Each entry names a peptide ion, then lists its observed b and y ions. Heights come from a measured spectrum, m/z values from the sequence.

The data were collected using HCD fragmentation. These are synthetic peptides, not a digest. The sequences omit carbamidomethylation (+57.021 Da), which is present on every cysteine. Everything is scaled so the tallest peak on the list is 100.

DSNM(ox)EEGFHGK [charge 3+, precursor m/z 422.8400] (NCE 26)
-----
'147.113','6' <y1>
'171.100','3' <y3(2+)>
'203.066','54' <b2>
'204.134','49' <y2>
'244.634','3' <y4(2+)>
'273.145','44' <y5(2+)>
'317.109','11' <b3>
'337.666','14' <y6(2+)>
'341.193','43' <y3>
'402.188','12' <y7(2+)>
'464.145','11' <b4>
'475.705','66' <y8(2+)>
'488.262','12' <y4>
'532.727','100' <y9(2+)>
'545.283','68' <y5>
'576.243','38' <y10(2+)>
'593.187','7' <b5>
'674.326','38' <y6>
'803.368','42' <y7>
'950.404','5' <y8>
-----

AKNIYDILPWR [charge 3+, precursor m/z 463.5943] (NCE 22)
-----
'175.119','3' <y1>
'200.139','2' <b2>
'229.629','17' <y3(2+)>
'286.171','6' <y4(2+)>
'295.668','1' <b5(2+)>
'314.182','1' <b3>
'342.713','1' <y5(2+)>
'353.182','3' <b6(2+)>
'361.198','2' <y2>
'409.724','4' <b7(2+)>
'427.266','3' <b4>
'458.251','100' <y3>
'466.266','1' <b8(2+)>
'571.335','14' <y4>
'590.330','1' <b5>
'659.369','1' <y10(2+)>
'684.419','3' <y5>
'705.357','18' <b6>
'799.446','3' <y6>
'818.441','40' <b7>
'931.525','3' <b8>
'962.509','1' <y7>
-----

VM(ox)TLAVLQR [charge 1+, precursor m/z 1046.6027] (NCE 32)
-----
'175.119','100' <y1>
'303.178','6' <y2>
'416.262','11' <y3>
'532.280','10' <b5>
'699.451','22' <y6>
'800.499','11' <y7>
-----

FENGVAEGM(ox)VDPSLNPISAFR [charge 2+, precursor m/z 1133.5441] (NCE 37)
-----
'175.119','6' <y1>
'277.118','6' <b2>
'322.187','4' <y2>
'391.161','3' <b3>
'393.224','4' <y3>
'448.183','7' <b4>
'480.257','8' <y4>
'547.251','1' <b5>
'593.341','1' <y5>
'618.288','1' <b6>
'690.393','20' <y6>
'747.331','1' <b7>
'804.436','11' <y7>
'917.520','4' <y8>
'1004.552','3' <y9>
'1101.605','100' <y10>
'1216.632','11' <y11>
'1315.700','6' <y12>
'1519.757','2' <y14>
'1719.837','1' <y16>
-----

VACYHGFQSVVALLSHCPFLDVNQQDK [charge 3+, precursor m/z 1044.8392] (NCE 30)
-----
'147.113','31' <y1>
'171.113','7' <b2>
'262.140','13' <y2>
'331.143','41' <b3>
'575.261','10' <b10(2+)>
'631.266','47' <b5>
'632.300','44' <y5>
'660.314','23' <b12(2+)>
'682.319','11' <y11(2+)>
'731.368','44' <y6>
'846.395','40' <y7>
'942.967','13' <y16(2+)>
'959.479','14' <y8>
'965.459','33' <b17(2+)>
'1149.515','12' <b10>
'1203.600','100' <y10>
'1248.583','14' <b11>
'1319.620','13' <b12>
'1363.631','29' <y11>
'1432.704','28' <b13>
'1500.690','11' <y12>
-----

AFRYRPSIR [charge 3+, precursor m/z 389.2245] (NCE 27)
-----
'175.119','48' <y1>
'188.111','2' <b3(2+)>
'219.113','8' <b2>
'236.648','21' <y4(2+)>
'288.203','8' <y2>
'314.698','5' <y5(2+)>
'347.693','71' <b5(2+)>
'375.214','28' <b3>
'396.230','55' <y6(2+)>
'439.735','29' <b7(2+)>
'472.288','100' <y4>
'474.280','5' <y7(2+)>
'496.277','13' <b8(2+)>
'538.277','4' <b4>
'547.815','5' <y8(2+)>
-----

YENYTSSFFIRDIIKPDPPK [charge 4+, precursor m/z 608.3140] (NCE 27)
-----
'147.113','3' <y1>
'171.113','1' <y3(2+)>
'244.166','6' <y2>
'277.153','3' <y5(2+)>
'293.113','32' <b2>
'341.218','100' <y3>
'407.156','9' <b3>
'553.298','5' <y5>
'570.219','3' <b4>
'587.330','3' <y15(3+)>
'621.012','6' <y16(3+)>
'675.367','7' <y17(3+)>
'681.393','1' <y6>
'697.346','9' <b17(3+)>
'713.381','15' <y18(3+)>
'719.924','3' <y12(2+)>
'756.395','3' <y19(3+)>
'793.459','2' <y13(2+)>
'836.975','4' <y14(2+)>
'880.491','12' <y15(2+)>
'931.015','17' <y16(2+)>
'1012.546','2' <y17(2+)>
-----

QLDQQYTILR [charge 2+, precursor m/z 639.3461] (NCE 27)
-----
'175.119','31' <y1>
'242.150','24' <b2>
'288.203','45' <y2>
'333.203','1' <y5(2+)>
'357.177','25' <b3>
'397.232','1' <y6(2+)>
'401.287','29' <y3>
'461.261','7' <y7(2+)>
'485.235','14' <b4>
'502.335','73' <y4>
'518.775','4' <y8(2+)>
'575.317','3' <y9(2+)>
'613.294','7' <b5>
'665.398','100' <y5>
'793.457','60' <y6>
'921.515','28' <y7>
'990.489','1' <b8>
'1036.542','89' <y8>
'1149.626','9' <y9>
-----

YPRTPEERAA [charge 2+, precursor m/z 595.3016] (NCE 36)
-----
'161.092','27' <y2>
'317.193','47' <y3>
'417.224','29' <b3>
'446.236','83' <y4>
'515.259','56' <b8(2+)>
'672.331','100' <y6>
'744.367','69' <b6>
'773.379','85' <y7>
'873.410','40' <b7>
-----

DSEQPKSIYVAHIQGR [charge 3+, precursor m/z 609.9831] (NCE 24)
-----
'175.119','2' <y1>
'203.066','4' <b2>
'232.140','2' <y2>
'305.675','18' <y5(2+)>
'332.109','4' <b3>
'341.193','11' <y6(2+)>
'360.199','12' <y3>
'390.727','6' <y7(2+)>
'460.167','5' <b4>
'472.259','4' <y8(2+)>
'473.283','19' <y4>
'524.751','6' <b9(2+)>
'572.317','15' <y10(2+)>
'574.285','7' <b10(2+)>
'609.804','100' <b11(2+)>
'636.365','3' <y11(2+)>
'678.333','15' <b12(2+)>
'681.379','17' <y6>
'684.891','48' <y12(2+)>
'734.875','5' <b13(2+)>
'748.920','2' <y13(2+)>
'772.347','1' <b7>
'780.448','5' <y7>
'798.904','2' <b14(2+)>
'813.442','3' <y14(2+)>
'885.431','6' <b8>
'943.511','2' <y8>
'1048.495','8' <b9>
'1143.627','1' <y10>
'1147.563','2' <b10>
'1218.600','4' <b11>
-----

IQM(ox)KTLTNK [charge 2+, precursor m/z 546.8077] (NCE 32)
-----
'147.113','55' <y1>
'242.150','100' <b2>
'261.156','44' <y2>
'362.203','25' <y3>
'426.236','32' <y7(2+)>
'473.755','10' <b8(2+)>
'475.287','20' <y4>
'490.266','73' <y8(2+)>
'576.335','33' <y5>
'704.430','40' <y6>
'832.460','13' <b7>
'851.466','100' <y7>
'979.524','15' <y8>
-----

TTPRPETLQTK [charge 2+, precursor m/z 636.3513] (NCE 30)
-----
'147.113','33' <y1>
'203.103','31' <b2>
'248.160','89' <y2>
'376.219','13' <y3>
'448.745','2' <b8(2+)>
'456.257','12' <b4>
'489.303','8' <y4>
'512.775','11' <b9(2+)>
'535.304','64' <y9(2+)>
'563.299','10' <b10(2+)>
'585.828','11' <y10(2+)>
'590.351','10' <y5>
'682.352','17' <b6>
'783.400','22' <b7>
'816.446','17' <y7>
'896.484','61' <b8>
'1024.542','100' <b9>
'1069.600','38' <y9>
'1125.590','29' <b10>
-----

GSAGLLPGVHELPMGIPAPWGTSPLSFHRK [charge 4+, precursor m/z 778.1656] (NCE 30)
-----
'145.061','10' <b2>
'147.113','3' <y1>
'216.098','5' <b3>
'273.119','17' <b4>
'303.214','4' <y2>
'337.690','1' <y5(2+)>
'386.203','23' <b5>
'440.273','4' <y3>
'442.759','7' <y7(2+)>
'471.586','25' <y12(3+)>
'486.275','4' <y8(2+)>
'495.265','1' <y13(3+)>
'499.287','14' <b6>
'509.769','2' <b11(2+)>
'527.616','13' <y14(3+)>
'536.799','2' <y9(2+)>
'565.309','10' <y10(2+)>
'565.311','10' <y15(3+)>
'566.311','3' <b12(2+)>
'584.318','1' <y16(3+)>
'587.341','3' <y4>
'658.349','7' <y11(2+)>
'660.349','5' <y18(3+)>
'674.373','5' <y5>
'680.358','3' <b14(2+)>
'706.875','100' <y12(2+)>
'708.869','7' <b15(2+)>
'742.394','9' <y13(2+)>
'752.430','2' <b9>
'765.411','5' <b16(2+)>
'786.744','2' <y21(3+)>
'790.920','100' <y14(2+)>
'838.774','2' <y23(3+)>
'847.462','3' <y15(2+)>
'871.125','58' <y24(3+)>
'875.973','5' <y16(2+)>
'884.510','15' <y7>
'889.489','1' <b10>
'908.820','19' <y25(3+)>
'941.493','5' <y17(2+)>
'946.514','4' <y26(3+)>
'965.521','10' <y27(3+)>
'971.542','5' <y8>
'989.201','2' <y28(3+)>
'990.020','20' <y18(2+)>
'991.022','14' <b20(2+)>
'1018.532','3' <b11>
'1019.533','2' <b21(2+)>
'1046.562','4' <y19(2+)>
'1072.590','3' <y9>
'1111.083','2' <y20(2+)>
'1129.611','10' <y10>
'1131.616','7' <b12>
'1179.612','4' <y21(2+)>
'1257.657','2' <y23(2+)>
'1306.184','3' <y24(2+)>
'1315.691','6' <y11>
'1412.743','10' <y12>
'1416.730','4' <b15>
'1483.781','3' <y13>
'1529.814','2' <b16>
'1580.833','6' <y14>
-----

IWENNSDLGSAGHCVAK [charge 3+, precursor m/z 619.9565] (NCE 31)
-----
'147.113','31' <y1>
'159.113','58' <y3(2+)>
'218.150','55' <y2>
'300.171','49' <b2>
'317.218','39' <y3>
'415.203','9' <y8(2+)>
'429.213','8' <b3>
'443.714','11' <y9(2+)>
'477.249','17' <y4>
'500.256','24' <y10(2+)>
'614.308','20' <y5>
'658.307','21' <y13(2+)>
'671.329','34' <y6>
'715.328','45' <y14(2+)>
'742.366','27' <y7>
'771.326','47' <b14(2+)>
'779.849','100' <y15(2+)>
'829.398','19' <y8>
'859.358','10' <b7>
'872.889','36' <y16(2+)>
'886.420','56' <y9>
'999.504','18' <y10>
'1114.531','9' <y11>
'1201.563','9' <y12>
-----